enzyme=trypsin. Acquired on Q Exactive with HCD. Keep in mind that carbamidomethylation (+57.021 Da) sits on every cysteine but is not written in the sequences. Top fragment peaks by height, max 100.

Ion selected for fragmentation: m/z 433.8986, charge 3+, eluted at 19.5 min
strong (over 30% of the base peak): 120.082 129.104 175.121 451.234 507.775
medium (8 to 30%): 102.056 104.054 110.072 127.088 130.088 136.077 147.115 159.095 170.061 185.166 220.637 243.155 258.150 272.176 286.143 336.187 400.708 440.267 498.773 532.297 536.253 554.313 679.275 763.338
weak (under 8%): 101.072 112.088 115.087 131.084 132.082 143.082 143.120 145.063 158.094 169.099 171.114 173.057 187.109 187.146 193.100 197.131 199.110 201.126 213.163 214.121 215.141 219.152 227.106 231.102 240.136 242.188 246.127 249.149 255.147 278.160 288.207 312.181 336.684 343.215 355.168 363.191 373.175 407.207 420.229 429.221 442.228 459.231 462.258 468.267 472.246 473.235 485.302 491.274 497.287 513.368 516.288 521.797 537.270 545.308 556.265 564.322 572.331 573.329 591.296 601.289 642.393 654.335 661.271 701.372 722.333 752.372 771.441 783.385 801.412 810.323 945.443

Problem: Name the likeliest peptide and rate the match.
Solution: DGILTEGEGPRR (prob. 99%)

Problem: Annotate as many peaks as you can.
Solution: {"imm(E)": 102.06, "imm(R-NH3)": 112.09, "a2": 145.06, "y1-NH3": 158.09, "b2": 173.06, "y1": 175.12, "y4²⁺": 243.16, "a3": 258.15, "b3": 286.14, "y6²⁺": 336.19, "y7²⁺": 400.71, "y8-H2O²⁺": 442.23, "y8²⁺": 451.23, "y4": 485.30, "y9-H2O²⁺": 498.77, "y9²⁺": 507.78, "y10²⁺": 564.32, "y6-NH3": 654.34, "y7-NH3": 783.39}

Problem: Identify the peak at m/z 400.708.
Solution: The ion at m/z 400.708 is y7²⁺, corresponding to the last 7 residues (EGEGPRR), charge 2+.

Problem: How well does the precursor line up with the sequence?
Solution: Computed m/z 433.8932, giving +12.4 ppm error.

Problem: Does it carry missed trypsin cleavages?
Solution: No cut occurred after R11, so the count is 1.